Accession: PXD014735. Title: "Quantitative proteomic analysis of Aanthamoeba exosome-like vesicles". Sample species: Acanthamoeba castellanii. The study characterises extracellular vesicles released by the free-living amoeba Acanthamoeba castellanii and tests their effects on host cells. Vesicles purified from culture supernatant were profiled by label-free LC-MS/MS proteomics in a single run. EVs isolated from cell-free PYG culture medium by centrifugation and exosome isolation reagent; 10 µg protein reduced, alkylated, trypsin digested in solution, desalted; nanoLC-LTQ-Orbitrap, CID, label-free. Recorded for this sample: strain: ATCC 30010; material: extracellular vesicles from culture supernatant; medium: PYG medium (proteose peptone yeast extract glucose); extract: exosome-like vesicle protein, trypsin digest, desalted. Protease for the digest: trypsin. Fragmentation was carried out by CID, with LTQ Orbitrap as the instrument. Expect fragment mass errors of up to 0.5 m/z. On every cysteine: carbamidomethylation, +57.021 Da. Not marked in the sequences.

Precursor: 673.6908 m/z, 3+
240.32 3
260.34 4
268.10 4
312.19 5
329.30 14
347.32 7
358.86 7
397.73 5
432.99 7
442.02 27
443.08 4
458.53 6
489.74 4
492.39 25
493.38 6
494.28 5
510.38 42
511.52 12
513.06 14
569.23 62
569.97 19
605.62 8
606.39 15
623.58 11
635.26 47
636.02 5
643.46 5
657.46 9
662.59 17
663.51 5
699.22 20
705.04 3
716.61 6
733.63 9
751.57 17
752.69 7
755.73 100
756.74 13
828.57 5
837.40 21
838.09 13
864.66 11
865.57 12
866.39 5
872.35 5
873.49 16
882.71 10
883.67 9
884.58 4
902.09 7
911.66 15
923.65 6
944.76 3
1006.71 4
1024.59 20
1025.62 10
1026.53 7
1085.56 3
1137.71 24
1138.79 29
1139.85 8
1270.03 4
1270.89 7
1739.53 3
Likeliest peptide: TPINQLDELIMQLYATR
Conf.: 50%
Other contenders: TPINQLDELLMQLYATR, probability 50%
The I/L forms fit the peaks equally well.
Precursor neutral mass: 2018.051 Da
Peak labels (best match):
240.32 3 ?
260.34 4 ?
268.10 4 ?
312.19 5 ?
329.30 14 y_3-H2O
347.32 7 y_3
358.86 7 ?
397.73 5 ?
432.99 7 ?
442.02 27 y_7²⁺
443.08 4 ?
458.53 6 ?
489.74 4 ?
492.39 25 y_4-H2O
493.38 6 ?
494.28 5 ?
510.38 42 y_4
511.52 12 y_4 13C
513.06 14 b_9²⁺
569.23 62 b_10²⁺
569.97 19 ?
605.62 8 ?
606.39 15 y_5-NH3
623.58 11 y_5
635.26 47 b_11²⁺
636.02 5 ?
643.46 5 ?
657.46 9 ?
662.59 17 ?
663.51 5 ?
699.22 20 b_12²⁺
705.04 3 ?
716.61 6 ?
733.63 9 y_12²⁺
751.57 17 y_6
752.69 7 y_6 13C
755.73 100 b_13²⁺
756.74 13 ?
828.57 5 ?
837.40 21 b_14²⁺
838.09 13 ?
864.66 11 y_7-H2O
865.57 12 y_7-NH3
866.39 5 y_7-NH3 13C
872.35 5 ?
873.49 16 ?
882.71 10 y_7
883.67 9 ?
884.58 4 ?
902.09 7 y_15-H2O²⁺
911.66 15 b_8
923.65 6 ?
944.76 3 ?
1006.71 4 b_9-H2O
1024.59 20 b_9
1025.62 10 b_9 13C
1026.53 7 ?
1085.56 3 ?
1137.71 24 b_10
1138.79 29 ?
1139.85 8 ?
1270.03 4 ?
1270.89 7 ?
1739.53 3 ?